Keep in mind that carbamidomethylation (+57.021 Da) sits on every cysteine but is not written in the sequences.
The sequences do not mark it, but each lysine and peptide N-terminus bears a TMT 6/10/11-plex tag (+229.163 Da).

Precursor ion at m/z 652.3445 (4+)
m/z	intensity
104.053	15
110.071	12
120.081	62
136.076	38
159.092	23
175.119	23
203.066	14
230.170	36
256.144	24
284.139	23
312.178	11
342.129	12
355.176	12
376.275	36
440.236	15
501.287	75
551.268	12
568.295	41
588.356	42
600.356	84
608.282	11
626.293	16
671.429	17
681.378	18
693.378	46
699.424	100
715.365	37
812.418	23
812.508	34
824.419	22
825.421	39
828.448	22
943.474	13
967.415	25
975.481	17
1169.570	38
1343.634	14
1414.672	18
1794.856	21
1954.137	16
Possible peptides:
#1 VGDVVLPPWASSPEDFIQQHR [99%]
Modified residues: only the fixed ones | Chemical formula: C116[13C]4H181N30[15N]O34 | Precursor mass error: -0.1 ppm | Intensity explained: 67% | Cleavages seen: 14 of 20 | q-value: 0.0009 | Taxon: Homo sapiens | Order taken from the database: V1-D3, P7-W9, P13-E14
Annotation: 699.42 is b5 | 600.36 is b4 | 501.29 is b3 | 120.08 is immonium F | 568.30 is y4 | 1169.57 is y9 | 230.17 is tag ion | 812.51 is b6 | 256.14 is internal PW-CO | 159.09 is immonium W | 175.12 is y1 | 284.14 is internal PW | 828.45 is y6 | 1794.86 is y15 | 681.38 is y5 | 1414.67 is y12 | 671.43 is a5 | 626.29 is internal PPWASS | 440.24 is y3 | 1343.63 is y11 | 943.47 is y7 | 342.13 is internal PED | 355.18 is internal PWA | 551.27 is y4-NH3 | 110.07 is immonium H | 312.18 is y2

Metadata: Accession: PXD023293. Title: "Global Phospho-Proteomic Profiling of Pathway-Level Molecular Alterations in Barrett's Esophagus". Taxonomy: Homo sapiens. Conditions of this sample: material: esophageal biopsy; multiplexed: Barrett's esophagus, paired adjacent normal and non-Barrett's control biopsies. The digestion used trypsin. Spectrometer: Q Exactive HF-X. Charge deconvolution was applied to those fragments whose charge was readable.